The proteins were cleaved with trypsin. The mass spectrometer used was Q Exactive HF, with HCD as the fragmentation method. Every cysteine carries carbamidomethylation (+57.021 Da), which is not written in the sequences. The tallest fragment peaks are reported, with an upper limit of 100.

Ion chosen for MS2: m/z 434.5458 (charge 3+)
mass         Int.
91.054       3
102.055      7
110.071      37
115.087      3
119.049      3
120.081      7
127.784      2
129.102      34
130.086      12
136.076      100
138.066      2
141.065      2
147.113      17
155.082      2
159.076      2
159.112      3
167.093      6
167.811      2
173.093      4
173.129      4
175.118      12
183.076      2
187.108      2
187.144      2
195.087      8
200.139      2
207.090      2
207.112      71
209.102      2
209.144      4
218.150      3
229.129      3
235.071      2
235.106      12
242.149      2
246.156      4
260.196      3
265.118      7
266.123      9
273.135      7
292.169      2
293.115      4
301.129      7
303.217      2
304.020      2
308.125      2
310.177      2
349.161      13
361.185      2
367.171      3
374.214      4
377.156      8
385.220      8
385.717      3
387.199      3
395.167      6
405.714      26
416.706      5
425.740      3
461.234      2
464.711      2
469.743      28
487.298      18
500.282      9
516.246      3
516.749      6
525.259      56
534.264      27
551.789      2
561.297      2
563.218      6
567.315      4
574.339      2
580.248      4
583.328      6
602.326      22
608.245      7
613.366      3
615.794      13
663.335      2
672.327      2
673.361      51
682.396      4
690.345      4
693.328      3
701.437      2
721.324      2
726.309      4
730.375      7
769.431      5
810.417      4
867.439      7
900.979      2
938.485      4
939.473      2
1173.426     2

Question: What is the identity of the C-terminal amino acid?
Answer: R (arginine).

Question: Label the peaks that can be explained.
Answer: imm E at 102.055 | imm H at 110.071 | imm Y at 136.076 | GH-CO internal at 167.093 | y1+ at 175.118 | GH internal at 195.087 | a2+ at 207.112 | HA internal at 209.102 | y2-NH3+ at 229.129 | b2+ at 235.106 | LQ internal at 242.149 | y2+ at 246.156 | YE-CO internal at 265.118 | AGH internal at 266.123 | YE internal at 293.115 | y3+ at 374.214 | EAGH internal at 395.167 | y7++ at 405.714 | y9-NH3++ at 461.234 | b9++ at 464.711 | y9++ at 469.743 | y4+ at 487.298 | y10-H2O++ at 525.259 | y10++ at 534.264 | y5+ at 602.326 | y11++ at 615.794 | y6+ at 673.361 | y7+ at 810.417 | y8+ at 867.439 | y9+ at 938.485

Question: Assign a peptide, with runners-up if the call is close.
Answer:
- AYEAGHADLQAR: 99%

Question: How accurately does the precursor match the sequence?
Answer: Theoretical m/z = 434.5459, thus error = -0.3 ppm.

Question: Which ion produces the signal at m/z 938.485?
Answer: Identity of m/z 938.485: y9+ - the last 9 residues (AGHADLQAR), charge 1+.

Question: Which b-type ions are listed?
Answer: b2 and b9.